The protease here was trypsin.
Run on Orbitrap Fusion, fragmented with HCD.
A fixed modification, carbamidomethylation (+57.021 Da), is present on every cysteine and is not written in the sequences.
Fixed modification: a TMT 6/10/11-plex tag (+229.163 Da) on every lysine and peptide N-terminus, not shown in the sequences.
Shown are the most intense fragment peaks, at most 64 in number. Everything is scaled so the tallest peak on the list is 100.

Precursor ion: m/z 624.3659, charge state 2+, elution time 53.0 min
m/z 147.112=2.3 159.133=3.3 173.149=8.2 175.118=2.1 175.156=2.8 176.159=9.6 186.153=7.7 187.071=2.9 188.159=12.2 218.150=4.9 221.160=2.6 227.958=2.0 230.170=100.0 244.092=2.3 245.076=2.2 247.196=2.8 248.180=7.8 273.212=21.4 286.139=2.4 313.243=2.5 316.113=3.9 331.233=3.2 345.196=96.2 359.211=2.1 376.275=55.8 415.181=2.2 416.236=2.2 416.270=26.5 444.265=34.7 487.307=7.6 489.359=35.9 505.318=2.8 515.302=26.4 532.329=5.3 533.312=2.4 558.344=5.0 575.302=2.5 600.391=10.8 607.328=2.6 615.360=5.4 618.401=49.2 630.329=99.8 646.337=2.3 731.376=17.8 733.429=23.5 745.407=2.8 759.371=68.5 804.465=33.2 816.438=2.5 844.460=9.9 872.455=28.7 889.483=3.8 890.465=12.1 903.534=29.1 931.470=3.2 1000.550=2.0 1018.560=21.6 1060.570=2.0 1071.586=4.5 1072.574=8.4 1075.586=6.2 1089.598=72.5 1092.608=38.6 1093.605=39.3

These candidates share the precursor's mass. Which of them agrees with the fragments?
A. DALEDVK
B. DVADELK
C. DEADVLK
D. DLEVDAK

B fits best.

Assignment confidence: near certain
Peak annotations: 187.071 (int(AD)), 230.170 (intact tag), 245.076 (int(DE)), 286.139 (int(VAD)), 316.113 (int(ADE)), 345.196 (b1+), 376.275 (y1+), 415.181 (int(VADE)), 416.270 (a2+), 444.265 (b2+), 487.307 (a3+), 489.359 (y2+), 515.302 (b3+), 600.391 (y3-H2O+), 615.360 (p-H2O++), 618.401 (y3+), 630.329 (b4+), 731.376 (a5+), 733.429 (y4+), 759.371 (b5+), 804.465 (y5+), 844.460 (a6+), 872.455 (b6+), 903.534 (y6+)